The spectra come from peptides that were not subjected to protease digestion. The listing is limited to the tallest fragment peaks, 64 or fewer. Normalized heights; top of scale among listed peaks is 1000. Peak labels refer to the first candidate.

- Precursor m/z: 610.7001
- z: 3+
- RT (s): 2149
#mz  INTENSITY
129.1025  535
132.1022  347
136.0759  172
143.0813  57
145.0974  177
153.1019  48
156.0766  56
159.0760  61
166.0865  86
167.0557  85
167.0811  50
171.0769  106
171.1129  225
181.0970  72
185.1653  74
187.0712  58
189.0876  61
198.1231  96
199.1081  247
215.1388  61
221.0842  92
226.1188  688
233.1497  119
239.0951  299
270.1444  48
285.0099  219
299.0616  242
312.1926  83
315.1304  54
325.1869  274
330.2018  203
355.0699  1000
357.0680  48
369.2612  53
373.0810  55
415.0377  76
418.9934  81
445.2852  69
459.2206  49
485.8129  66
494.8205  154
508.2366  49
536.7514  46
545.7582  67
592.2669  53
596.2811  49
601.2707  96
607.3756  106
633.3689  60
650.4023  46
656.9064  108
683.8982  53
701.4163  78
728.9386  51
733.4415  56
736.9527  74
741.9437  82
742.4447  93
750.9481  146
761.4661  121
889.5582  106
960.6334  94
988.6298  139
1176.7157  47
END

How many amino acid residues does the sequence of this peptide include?
A total of 16 residues.

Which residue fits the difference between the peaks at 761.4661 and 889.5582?
Peak-to-peak difference 128.0921; matches lysine (K), residue mass 128.0950.

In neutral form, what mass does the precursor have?
1829.078 Da, i.e. (m/z − 1.00728) × 3.

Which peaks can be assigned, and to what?
132.1022 y1; 136.0759 Y immonium; 185.1653 a2; 215.1388 y2-H2O; 233.1497 y2; 312.1926 y3-H2O; 325.1869 int. VPQ; 330.2018 y3; 369.2612 b3; 445.2852 b7++; 485.8129 b8-H2O++; 494.8205 b8++; 607.3756 b10++; 633.3689 b5; 656.9064 b11++; 741.9437 b13-H2O++; 742.4447 b13-NH3++; 750.9481 b13++; 761.4661 b6; 889.5582 b7; 960.6334 a8; 988.6298 b8

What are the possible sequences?
LVRYTKKVPQVSTPTL (very strong)

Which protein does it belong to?
Albumin (ALB, P02768), residues 432 to 447.

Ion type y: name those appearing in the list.
y1, y2 and y3.

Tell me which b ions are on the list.
b3, b5, b6, b7, b8, b10, b11 and b13.